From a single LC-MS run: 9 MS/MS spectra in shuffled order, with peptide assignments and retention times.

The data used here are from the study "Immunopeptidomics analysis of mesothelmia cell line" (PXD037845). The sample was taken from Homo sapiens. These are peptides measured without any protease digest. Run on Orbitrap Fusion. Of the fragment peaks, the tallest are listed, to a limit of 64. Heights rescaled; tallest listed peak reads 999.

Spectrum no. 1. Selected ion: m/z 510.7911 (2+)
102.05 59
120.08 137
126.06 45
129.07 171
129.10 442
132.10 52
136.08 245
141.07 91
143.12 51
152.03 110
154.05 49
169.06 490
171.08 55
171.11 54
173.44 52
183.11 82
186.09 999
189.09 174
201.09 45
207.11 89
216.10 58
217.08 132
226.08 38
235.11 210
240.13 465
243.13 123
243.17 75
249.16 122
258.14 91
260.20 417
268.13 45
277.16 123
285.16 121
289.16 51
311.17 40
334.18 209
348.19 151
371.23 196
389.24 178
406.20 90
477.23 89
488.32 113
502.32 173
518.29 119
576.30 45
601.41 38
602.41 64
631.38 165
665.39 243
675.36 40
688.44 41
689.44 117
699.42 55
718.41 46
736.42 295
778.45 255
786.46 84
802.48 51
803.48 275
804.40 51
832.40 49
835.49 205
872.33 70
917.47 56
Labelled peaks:
132.10: y(1) +L
260.20: y(2) +K
389.24: y(3) +E
502.32: y(4) +L
665.39: y(5) +Y
736.42: y(6) +A
835.49: y(7) +V
186.09: b(2) +GQ
285.16: b(3) +V
243.17: y(2)-NH3
371.23: y(3)-H2O
718.41: y(6)-H2O
169.06: b(2)-NH3
268.13: b(3)-NH3
143.12: int(VA-CO)
171.11: int(VA)
207.11: int(AY-CO)
235.11: int(AY)
240.13: int(EK-H2O)
243.13: int(LE)
249.16: int(YL-CO)
258.14: int(EK)
277.16: int(YL)
334.18: int(VAY)
348.19: int(AYL)
406.20: int(YLE)
477.23: int(AYLE)
102.05: immonium E
136.08: immonium Y
Best match: GQVAYLEKL
Conf.: high, 99%
Looks chimeric with: SENSISRLL [z=2] - b(2) 217.08, y(4) 488.32, y(5) 601.41, y(6) 688.44, y(7) 802.48
Eluted at 51.7 min

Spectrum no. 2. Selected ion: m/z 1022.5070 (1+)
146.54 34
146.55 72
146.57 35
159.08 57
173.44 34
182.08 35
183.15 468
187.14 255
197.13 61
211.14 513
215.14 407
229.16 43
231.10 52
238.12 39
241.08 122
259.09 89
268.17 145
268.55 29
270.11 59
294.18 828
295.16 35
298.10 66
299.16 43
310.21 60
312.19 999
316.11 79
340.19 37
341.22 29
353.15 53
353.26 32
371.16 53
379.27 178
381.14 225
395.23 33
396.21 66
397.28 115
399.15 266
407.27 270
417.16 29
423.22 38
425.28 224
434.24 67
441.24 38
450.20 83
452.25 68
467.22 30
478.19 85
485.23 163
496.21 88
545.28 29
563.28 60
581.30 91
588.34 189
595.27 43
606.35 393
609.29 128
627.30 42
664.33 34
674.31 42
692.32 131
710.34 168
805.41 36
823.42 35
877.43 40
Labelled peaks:
182.08: y(1) +Y
295.16: y(2) +L
396.21: y(3) +T
606.35: y(5) +PL
259.09: b(2) +EE
316.11: b(3) +G
417.16: b(4) +T
627.30: b(6) +PL
588.34: y(5)-H2O
399.15: b(4)-H2O
496.21: b(5)-H2O
609.29: b(6)-H2O
710.34: b(7)-H2O
823.42: b(8)-H2O
231.10: a(2)
294.18: int(TPL-H2O)
312.19: int(TPL)
425.28: int(PLTL)
Best match: EEGTPLTLY
Conf.: high, 99%
Eluted at 74.4 min

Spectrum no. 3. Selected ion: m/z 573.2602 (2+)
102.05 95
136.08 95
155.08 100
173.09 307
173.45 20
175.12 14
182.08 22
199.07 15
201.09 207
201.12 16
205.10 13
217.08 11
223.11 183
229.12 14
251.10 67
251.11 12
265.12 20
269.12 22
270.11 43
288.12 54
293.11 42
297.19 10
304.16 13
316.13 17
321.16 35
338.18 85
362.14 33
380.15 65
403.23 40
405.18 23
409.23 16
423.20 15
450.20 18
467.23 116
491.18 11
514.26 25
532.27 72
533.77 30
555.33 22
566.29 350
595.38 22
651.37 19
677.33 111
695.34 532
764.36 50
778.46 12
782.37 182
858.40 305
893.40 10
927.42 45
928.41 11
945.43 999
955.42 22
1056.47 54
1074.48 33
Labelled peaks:
182.08: y(1) +Y
338.18: y(2) +R
467.23: y(3) +E
566.29: y(4) +V
695.34: y(5) +E
858.40: y(6) +Y
945.43: y(7) +S
1074.48: y(8) +E
201.09: b(2) +AE
288.12: b(3) +S
321.16: y(2)-NH3
450.20: y(3)-NH3
677.33: y(5)-H2O
927.42: y(7)-H2O
928.41: y(7)-NH3
1056.47: y(8)-H2O
270.11: b(3)-H2O
173.09: a(2)
199.07: int(ES-H2O)
201.12: int(EV-CO)
217.08: int(ES)
223.11: int(SY-CO)
229.12: int(EV)
251.10: int(SY)
265.12: int(YE-CO)
293.11: int(YE)
362.14: int(ESY-H2O)
380.15: int(ESY)
514.26: int(EVER)
136.08: immonium Y
Best match: AESYEVERY
Conf.: high, 99%
Eluted at 34.1 min

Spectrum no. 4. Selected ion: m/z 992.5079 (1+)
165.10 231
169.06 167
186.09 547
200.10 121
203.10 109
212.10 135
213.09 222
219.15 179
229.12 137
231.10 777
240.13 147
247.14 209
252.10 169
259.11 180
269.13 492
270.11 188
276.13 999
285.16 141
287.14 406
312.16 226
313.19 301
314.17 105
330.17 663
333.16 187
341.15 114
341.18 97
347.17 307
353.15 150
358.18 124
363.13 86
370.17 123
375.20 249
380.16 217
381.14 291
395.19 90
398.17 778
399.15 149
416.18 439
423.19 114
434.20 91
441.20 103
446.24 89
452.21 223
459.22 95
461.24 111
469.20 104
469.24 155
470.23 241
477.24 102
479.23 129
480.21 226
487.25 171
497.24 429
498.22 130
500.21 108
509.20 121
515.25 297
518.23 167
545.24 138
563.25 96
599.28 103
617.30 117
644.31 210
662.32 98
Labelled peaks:
186.09: b(2) +GQ
287.14: b(3) +T
416.18: b(4) +E
515.25: b(5) +V
662.32: b(6) +F
313.19: y(3)-H2O
461.24: y(4)-NH3
398.17: b(4)-H2O
399.15: b(4)-NH3
497.24: b(5)-H2O
498.22: b(5)-NH3
644.31: b(6)-H2O
487.25: a(5)
312.16: int(TEV-H2O)
330.17: int(TEV)
347.17: int(FQA)
375.20: int(VFQ)
446.24: int(VFQA)
477.24: int(TEVF)
Best match: GQTEVFQAL
Conf.: high, 99%
Eluted at 69.3 min

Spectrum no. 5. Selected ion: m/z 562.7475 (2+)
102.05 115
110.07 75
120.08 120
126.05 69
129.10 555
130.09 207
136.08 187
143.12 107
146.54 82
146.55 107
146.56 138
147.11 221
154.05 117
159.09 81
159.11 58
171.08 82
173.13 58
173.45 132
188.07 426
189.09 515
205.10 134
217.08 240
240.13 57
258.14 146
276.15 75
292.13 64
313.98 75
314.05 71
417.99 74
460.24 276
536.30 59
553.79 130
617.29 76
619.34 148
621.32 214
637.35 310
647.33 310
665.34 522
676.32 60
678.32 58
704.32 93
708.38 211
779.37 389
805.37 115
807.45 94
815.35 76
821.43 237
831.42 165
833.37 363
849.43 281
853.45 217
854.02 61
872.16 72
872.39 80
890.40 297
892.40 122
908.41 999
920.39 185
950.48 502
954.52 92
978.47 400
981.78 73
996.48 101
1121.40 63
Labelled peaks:
205.10: y(1) +W
292.13: y(2) +S
678.32: y(5) +RTE
779.37: y(6) +T
908.41: y(7) +E
217.08: b(2) +SE
704.32: b(6)
833.37: b(7) +E
920.39: b(8) +S
890.40: y(7)-H2O
815.35: b(7)-H2O
189.09: a(2)
676.32: a(6)
805.37: a(7)
892.40: a(8)
102.05: immonium E
159.09: immonium W
Best match: SEETRTESW
Conf.: high, 99%
Eluted at 28.8 min

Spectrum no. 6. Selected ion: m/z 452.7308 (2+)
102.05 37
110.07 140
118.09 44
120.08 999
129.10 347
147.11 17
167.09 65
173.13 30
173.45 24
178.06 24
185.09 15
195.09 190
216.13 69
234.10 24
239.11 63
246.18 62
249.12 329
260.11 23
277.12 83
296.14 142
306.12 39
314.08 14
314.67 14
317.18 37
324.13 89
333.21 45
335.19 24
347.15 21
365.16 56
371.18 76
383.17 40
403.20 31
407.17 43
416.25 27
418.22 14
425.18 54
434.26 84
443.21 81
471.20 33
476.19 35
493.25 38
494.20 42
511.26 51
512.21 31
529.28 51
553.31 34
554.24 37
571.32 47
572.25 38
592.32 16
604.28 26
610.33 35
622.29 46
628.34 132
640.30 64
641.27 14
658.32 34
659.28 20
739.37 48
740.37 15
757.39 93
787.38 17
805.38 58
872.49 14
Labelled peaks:
118.09: y(1) +V
246.18: y(2) +K
333.21: y(3) +S
434.26: y(4) +T
571.32: y(5) +H
628.34: y(6) +G
314.67: y(6)++
757.39: y(7) +E
277.12: b(2) +FE
471.20: b(4) +GH
572.25: b(5) +T
659.28: b(6) +S
787.38: b(7) +K
416.25: y(4)-H2O
553.31: y(5)-H2O
610.33: y(6)-H2O
739.37: y(7)-H2O
554.24: b(5)-H2O
641.27: b(6)-H2O
249.12: a(2)
443.21: a(4)
167.09: int(GH-CO)
195.09: int(GH)
216.13: int(SK)
239.11: int(HT)
296.14: int(GHT)
306.12: int(EGH-H2O)
317.18: int(TSK)
324.13: int(EGH)
383.17: int(GHTS)
425.18: int(EGHT)
102.05: immonium E
110.07: immonium H
120.08: immonium F
Best match: FEGHTSKV
Conf.: high, 99%
Eluted at 25.0 min

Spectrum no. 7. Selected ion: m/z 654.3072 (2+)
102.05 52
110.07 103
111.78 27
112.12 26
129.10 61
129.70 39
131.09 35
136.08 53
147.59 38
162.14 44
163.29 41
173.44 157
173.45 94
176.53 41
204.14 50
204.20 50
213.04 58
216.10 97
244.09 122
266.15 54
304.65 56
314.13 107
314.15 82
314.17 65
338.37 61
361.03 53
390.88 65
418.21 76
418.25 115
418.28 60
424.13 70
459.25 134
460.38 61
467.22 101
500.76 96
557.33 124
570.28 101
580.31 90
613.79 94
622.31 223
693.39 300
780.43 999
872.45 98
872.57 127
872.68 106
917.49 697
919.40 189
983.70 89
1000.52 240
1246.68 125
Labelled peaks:
467.22: y(3) +ERY
580.31: y(4) +L
693.39: y(5) +L
780.43: y(6) +S
917.49: y(7) +H
459.25: y(7)++
244.09: b(2) +NE
1000.52: y(8)-CH4SO
216.10: a(2)
622.31: precursor-CH4SO++
102.05: immonium E
110.07: immonium H
136.08: immonium Y
Best match: NEM[+15.9949]HSLLERY
Conf.: high, 99%
Eluted at 35.6 min

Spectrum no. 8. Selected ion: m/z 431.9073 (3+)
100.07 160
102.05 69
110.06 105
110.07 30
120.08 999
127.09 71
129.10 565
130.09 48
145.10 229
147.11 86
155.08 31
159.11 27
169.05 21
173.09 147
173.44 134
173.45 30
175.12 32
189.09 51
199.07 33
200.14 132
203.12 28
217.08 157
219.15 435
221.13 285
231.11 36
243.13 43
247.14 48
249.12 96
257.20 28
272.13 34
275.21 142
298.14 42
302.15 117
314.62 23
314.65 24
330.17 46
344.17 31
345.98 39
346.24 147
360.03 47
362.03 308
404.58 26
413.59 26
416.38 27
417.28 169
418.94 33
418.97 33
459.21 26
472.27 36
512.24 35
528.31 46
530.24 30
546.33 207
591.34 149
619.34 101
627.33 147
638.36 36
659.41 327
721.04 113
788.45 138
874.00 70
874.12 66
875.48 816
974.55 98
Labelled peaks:
147.11: y(1) +K
275.21: y(2) +K
346.24: y(3) +A
417.28: y(4) +A
546.33: y(5) +E
659.41: y(6) +L
788.45: y(7) +E
875.48: y(8) +S
974.55: y(9) +V
173.09: b(2) +AT
129.10: y(1)-H2O
130.09: y(1)-NH3
257.20: y(2)-H2O
528.31: y(5)-H2O
155.08: b(2)-H2O
302.15: b(3)-H2O
145.10: a(2)
189.09: int(SE-CO)
199.07: int(SE-H2O)
200.14: int(AK)
217.08: int(SE)
219.15: int(FV-CO)
221.13: int(TF-CO)
231.11: int(TF-H2O)
243.13: int(EL)
247.14: int(FV)
249.12: int(TF)
272.13: int(EAA)
330.17: int(SEL)
459.21: int(SELE)
102.05: immonium E
120.08: immonium F
Best match: ATFVSELEAAKK
Conf.: high, 99%
Eluted at 43.5 min

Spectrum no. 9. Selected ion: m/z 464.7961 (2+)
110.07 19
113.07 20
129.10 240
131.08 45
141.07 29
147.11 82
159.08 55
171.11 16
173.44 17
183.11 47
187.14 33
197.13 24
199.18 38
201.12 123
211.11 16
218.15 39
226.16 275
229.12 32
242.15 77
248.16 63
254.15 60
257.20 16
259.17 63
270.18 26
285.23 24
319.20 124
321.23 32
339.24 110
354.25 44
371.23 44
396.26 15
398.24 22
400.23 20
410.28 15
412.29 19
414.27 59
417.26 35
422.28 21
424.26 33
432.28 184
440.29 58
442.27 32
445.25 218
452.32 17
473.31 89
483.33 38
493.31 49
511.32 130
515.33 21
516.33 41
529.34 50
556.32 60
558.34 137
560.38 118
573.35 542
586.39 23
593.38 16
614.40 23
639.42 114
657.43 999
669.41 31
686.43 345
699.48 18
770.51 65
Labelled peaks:
147.11: y(1) +K
218.15: y(2) +A
319.20: y(3) +T
432.28: y(4) +L
560.38: y(5) +K
657.43: y(6) +P
770.51: y(7) +I
159.08: b(2) +GT
129.10: y(1)-H2O
201.12: y(2)-NH3
414.27: y(4)-H2O
639.42: y(6)-H2O
141.07: b(2)-H2O
254.15: b(3)-H2O
131.08: a(2)
339.24: int(IPK)
440.29: int(TIPK)
452.32: int(IPKL)
Best match: GTIPKLTAK
Conf.: fairly high, 95%
Looks chimeric with: AGIIGVNRK [z=2] - b(3) 242.15, y(3) 417.26, b(6) 511.32, y(4) 516.33, y(5) 573.35, y(6) 686.43
Eluted at 26.3 min